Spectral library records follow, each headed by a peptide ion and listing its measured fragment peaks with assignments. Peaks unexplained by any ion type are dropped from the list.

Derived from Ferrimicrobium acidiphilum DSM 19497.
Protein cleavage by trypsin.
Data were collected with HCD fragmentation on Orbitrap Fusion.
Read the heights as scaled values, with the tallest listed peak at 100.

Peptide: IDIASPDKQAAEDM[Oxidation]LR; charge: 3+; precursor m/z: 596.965
(185.129 10%) <int(IA)>;
(201.123 25%) <a2>;
(229.118 33%) <b2>;
(341.182 10%) <int(PDK)>;
(342.202 10%) <b3>;
(469.240 9%) <int(PDKQ)>;
(539.270 22%) <y9++>;
(550.259 12%) <y4>;
(588.278 11%) <y10-NH3++>;
(613.313 11%) <y11-CH4SO++>;
(645.314 68%) <y11++>;
(656.831 12%) <y12-CH4SO++>;
(679.311 26%) <y5>;
(680.320 28%) <y12-NH3++>;
(688.830 96%) <y12++>;
(715.344 12%) <y13-H2O++>;
(715.836 25%) <y13-NH3++>;
(724.348 100%) <y13++>;
(750.347 32%) <y6>;
(780.887 57%) <y14++>;
(821.386 31%) <y7>;
(829.398 12%) <y15-H2O++>;
(829.892 16%) <y15-NH3++>;
(838.406 87%) <y15++>;
(949.448 23%) <y8>;
(1039.545 10%) <b10>
Confidence: confident